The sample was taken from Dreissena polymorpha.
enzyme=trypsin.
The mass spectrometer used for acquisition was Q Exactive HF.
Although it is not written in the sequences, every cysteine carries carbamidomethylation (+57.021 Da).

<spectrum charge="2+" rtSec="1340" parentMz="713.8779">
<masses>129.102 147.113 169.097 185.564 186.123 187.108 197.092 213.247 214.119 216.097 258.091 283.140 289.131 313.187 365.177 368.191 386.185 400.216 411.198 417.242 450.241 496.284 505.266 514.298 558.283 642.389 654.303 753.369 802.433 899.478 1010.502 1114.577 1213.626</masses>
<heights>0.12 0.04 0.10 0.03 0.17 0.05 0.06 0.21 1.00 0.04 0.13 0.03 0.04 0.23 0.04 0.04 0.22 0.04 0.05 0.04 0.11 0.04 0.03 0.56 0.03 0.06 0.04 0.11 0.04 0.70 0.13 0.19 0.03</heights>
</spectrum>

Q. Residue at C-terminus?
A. Lysine, i.e. K.

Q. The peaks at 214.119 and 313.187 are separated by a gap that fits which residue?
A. Delta = 99.068; match: valine (V) (residue mass 99.068).

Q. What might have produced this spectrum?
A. VNVSQPCKPGNVK
Chance of being right: 99%

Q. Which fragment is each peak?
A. 129.10 is y1-H2O | 147.11 is y1 | 169.10 is int. VS-H2O | 186.12 is a2 | 187.11 is int. VS | 197.09 is b2-NH3 | 214.12 is b2 | 216.10 is int. SQ | 258.09 is int. PC | 289.13 is int. CK | 313.19 is b3 | 368.19 is int. PGNV | 386.19 is int. PCK | 400.22 is b4 | 417.24 is y4 | 450.24 is y8²⁺ | 514.30 is y5 | 642.39 is y6 | 654.30 is int. PCKPGN | 802.43 is y7 | 899.48 is y8 | 1010.50 is b9 | 1114.58 is y10 | 1213.63 is y11

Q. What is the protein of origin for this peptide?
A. Uncharacterized protein (DPMN_118122, A0A9D4JN80), residues 536 to 548.